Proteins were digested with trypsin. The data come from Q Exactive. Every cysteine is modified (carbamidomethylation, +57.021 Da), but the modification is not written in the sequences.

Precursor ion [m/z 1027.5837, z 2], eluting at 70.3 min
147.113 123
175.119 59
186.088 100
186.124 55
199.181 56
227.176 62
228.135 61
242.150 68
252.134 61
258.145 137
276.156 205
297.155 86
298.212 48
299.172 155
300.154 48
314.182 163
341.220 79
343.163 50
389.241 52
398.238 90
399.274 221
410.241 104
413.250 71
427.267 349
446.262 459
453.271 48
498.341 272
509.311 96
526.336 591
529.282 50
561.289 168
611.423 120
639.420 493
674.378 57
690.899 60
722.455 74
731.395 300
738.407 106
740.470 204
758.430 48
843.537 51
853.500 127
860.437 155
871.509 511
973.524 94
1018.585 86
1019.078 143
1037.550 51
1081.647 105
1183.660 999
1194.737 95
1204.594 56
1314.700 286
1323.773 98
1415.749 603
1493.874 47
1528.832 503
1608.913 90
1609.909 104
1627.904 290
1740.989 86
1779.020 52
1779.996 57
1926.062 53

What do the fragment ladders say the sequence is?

The precursor at m/z 1027.5837, charge 2+, has a neutral mass of 2053.153 Da.

From the C-terminus, the y series, with water plus one proton (19.018) as its origin:
y1 147.113: +128.095 = K
y2 276.156: +129.043 = E
y3 389.241: +113.085 = L/I
y4 446.262: +57.021 = G
y5 561.289: +115.027 = D
y6 674.378: +113.089 = L/I
y7 731.395: +57.017 = G
y8 860.437: +129.042 = E
y9 973.524: +113.087 = L/I
y11 1183.660: +210.136 = a gap consistent with L/I + P
y12 1314.700: +131.040 = M
y13 1415.749: +101.049 = T
y14 1528.832: +113.083 = L/I
y15 1627.904: +99.072 = V
y16 1740.989: +113.085 = L/I
y18 1926.062: +185.073 = a gap consistent with A + N, or G + Q
Step from the last y ion to MH+: 128.10 = K

Take a proton (1.007) as the start and read the b series from the N-terminus:
b2 186.124: +185.117 = a gap consistent with G + K
b3 314.182: +128.058 = Q
b4 427.267: +113.085 = L/I
b5 526.336: +99.069 = V
b6 639.420: +113.084 = L/I
b7 740.470: +101.050 = T
b8 871.509: +131.039 = M
b10 1081.647: +210.138 = a gap consistent with L/I + P
b11 1194.737: +113.090 = L/I
b12 1323.773: +129.036 = E
b14 1493.874: +170.101 = a gap consistent with A + V, or G + L/I
b15 1608.913: +115.039 = D
b17 1779.020: +170.107 = a gap consistent with A + V, or G + L/I
Step from the final b ion to the whole peptide (MH+ - H2O): 257.13 = a gap consistent with A + W, or E + K, or R + T

Across the two ladders, b 186.124 to the complement of y 1926.062: 57.02 = G

From these steps alone: KGQLVLTM[gap 210.138]LEGLDGLEK. Mass does not tell L from I, so L stands for either.

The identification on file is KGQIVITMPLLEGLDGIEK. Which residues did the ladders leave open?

- PL: calculated 210.137, observed 210.138
Calculated mass 2053.149 Da; observed 2053.153 Da.

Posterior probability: 0.99
What each peak is: y1 (147.113), int. GQ (186.088), b2 (186.124), int. LL-CO (199.181), int. LL (227.176), int. QI (242.150), y2-H2O (258.145), y2 (276.156), b3-NH3 (297.155), int. GQI (299.172), int. LEG (300.154), b3 (314.182), int. QIV (341.220), int. GLDG (343.163), y3 (389.241), int. GQIV (398.238), a4 (399.274), b4-NH3 (410.241), b4 (427.267), y4 (446.262), int. PLLE (453.271), a5 (498.341), b5-NH3 (509.311), b5 (526.336), y5 (561.289), a6 (611.423), b6 (639.420), y6 (674.378), b13++ (690.899), b7-H2O (722.455), y7 (731.395), b7 (740.470), b8-H2O (853.500), y8 (860.437), b8 (871.509), y9 (973.524), p-H2O++ (1018.585), p-NH3++ (1019.078), b10 (1081.647), y11 (1183.660), b11 (1194.737), y12 (1314.700), b12 (1323.773), y13 (1415.749), b14 (1493.874), y14 (1528.832), b15 (1608.913), b15 M+1 (1609.909), y15 (1627.904), y16 (1740.989), b17 (1779.020), b17 M+1 (1779.996), y18 (1926.062)